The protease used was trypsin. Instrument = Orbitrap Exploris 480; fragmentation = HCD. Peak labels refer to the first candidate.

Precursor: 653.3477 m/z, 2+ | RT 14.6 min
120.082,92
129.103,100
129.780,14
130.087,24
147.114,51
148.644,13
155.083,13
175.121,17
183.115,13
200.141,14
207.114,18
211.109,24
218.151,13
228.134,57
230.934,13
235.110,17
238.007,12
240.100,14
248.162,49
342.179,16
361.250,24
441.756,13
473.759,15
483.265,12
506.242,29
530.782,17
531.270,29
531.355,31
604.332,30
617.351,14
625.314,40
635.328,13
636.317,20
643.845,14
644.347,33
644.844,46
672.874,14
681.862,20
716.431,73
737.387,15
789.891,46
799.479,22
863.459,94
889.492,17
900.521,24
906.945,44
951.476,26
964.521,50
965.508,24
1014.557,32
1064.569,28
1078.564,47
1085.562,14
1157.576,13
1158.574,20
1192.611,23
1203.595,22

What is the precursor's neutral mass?
In daltons, 1304.681, from (m/z − 1.00728) × 2.

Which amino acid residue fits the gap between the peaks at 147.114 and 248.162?
The step is 101.048; threonine (T) has residue mass 101.048 and matches it.

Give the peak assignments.
129.103 y1-18 | 130.087 y1-17 | 147.114 y1 | 200.141 a2 | 211.109 b2-17 | 228.134 b2 | 248.162 y2 | 342.179 b3 | 361.250 y3 | 473.759 y9-18^2 | 530.782 y10-18^2 | 531.270 y10-17^2 | 531.355 y5 | 644.347 prec-18^2 | 644.844 prec-17^2 | 716.431 y7 | 799.479 y8-64 | 900.521 y9-64 | 964.521 y9 | 1078.564 y10 | 1192.611 y11

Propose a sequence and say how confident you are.
INNTM(ox)GQGLLTK, probability 99%

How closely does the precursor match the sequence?
Theoretical m/z 653.3452; mass error +3.8 ppm.

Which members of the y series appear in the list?
y1, y2, y3, y5, y7, y9, y10 and y11.

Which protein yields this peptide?
Tryptophan synthase beta chain (trpB, A0A4P6HQK3, Solidesulfovibrio carbinolicus), residues 88 to 99.